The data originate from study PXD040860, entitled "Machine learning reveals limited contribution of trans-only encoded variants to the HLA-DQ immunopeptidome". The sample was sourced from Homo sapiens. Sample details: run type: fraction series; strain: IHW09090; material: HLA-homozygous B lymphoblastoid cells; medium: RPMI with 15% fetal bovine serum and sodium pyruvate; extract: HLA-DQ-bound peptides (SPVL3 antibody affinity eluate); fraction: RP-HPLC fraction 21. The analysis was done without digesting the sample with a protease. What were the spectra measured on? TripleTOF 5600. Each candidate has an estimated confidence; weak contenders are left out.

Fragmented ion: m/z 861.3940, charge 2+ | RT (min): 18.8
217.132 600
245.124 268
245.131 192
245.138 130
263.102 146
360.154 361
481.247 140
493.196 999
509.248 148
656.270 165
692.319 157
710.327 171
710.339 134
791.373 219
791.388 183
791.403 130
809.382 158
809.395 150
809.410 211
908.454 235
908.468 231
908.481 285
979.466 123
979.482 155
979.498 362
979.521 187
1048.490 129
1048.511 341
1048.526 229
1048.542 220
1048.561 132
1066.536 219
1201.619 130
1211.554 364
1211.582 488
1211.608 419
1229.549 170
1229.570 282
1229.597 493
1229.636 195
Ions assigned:
  245.131 internal-PF
  263.102 internal-FD
  481.247 b11-18^2
  493.196 y4
  509.248 b5
  692.319 b8-18
  710.327 b8
  791.373 b9-18
  809.395 b9
  908.454 b10
  979.498 b11
  1048.511 b12-18
  1066.536 b12
  1211.582 b13-18
  1229.597 b13
Likeliest peptide: SGNLHGGSVVASYPFDD
Conf.: 90%
PTMs: none; Chemical formula: C75H108N20O27; Theoretical neutral mass: 1720.7693 Da; Precursor error: +2.4 ppm; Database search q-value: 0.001; Source protein: Carboxypeptidase D (CPD, O75976); Species: Homo sapiens; Precursor neutral mass: 1720.773 Da; Residues whose order the peaks leave open: S1-H5, G6-S8, P14-D17